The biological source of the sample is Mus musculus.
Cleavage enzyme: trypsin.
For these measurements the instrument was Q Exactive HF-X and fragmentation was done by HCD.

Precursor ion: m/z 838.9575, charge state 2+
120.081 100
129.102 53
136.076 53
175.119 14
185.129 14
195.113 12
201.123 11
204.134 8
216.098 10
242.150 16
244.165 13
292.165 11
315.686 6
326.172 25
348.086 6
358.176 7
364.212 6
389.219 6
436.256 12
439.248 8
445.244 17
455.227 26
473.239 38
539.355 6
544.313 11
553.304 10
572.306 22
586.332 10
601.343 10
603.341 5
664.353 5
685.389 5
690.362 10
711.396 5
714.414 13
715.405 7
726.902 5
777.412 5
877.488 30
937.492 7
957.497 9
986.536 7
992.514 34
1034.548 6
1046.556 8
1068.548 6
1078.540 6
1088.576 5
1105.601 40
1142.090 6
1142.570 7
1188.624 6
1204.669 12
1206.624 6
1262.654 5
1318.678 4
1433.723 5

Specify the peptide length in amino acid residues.
Number of residues: 14.

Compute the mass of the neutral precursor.
1675.900 Da [(m/z − 1.00728) × 2].

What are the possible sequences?
1. [-17.0265]-QLTFVLDYINRSPK (confident)

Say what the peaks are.
244.165 → y2
601.343 → y5
877.488 → y7
439.248 → y7 2+
992.514 → y8
1105.601 → y9
553.304 → y9 2+
1204.669 → y10
726.902 → y12 2+
326.172 → b3
473.239 → b4
572.306 → b5
685.389 → b6
129.102 → y1-H2O
1088.576 → y9-NH3
455.227 → b4-H2O
445.244 → a4
544.313 → a5
120.081 → immonium F
136.076 → immonium Y

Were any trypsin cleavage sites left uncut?
The number of missed sites is 1: after R11.

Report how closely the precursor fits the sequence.
Error +4.2 ppm vs. calculated m/z 838.9540.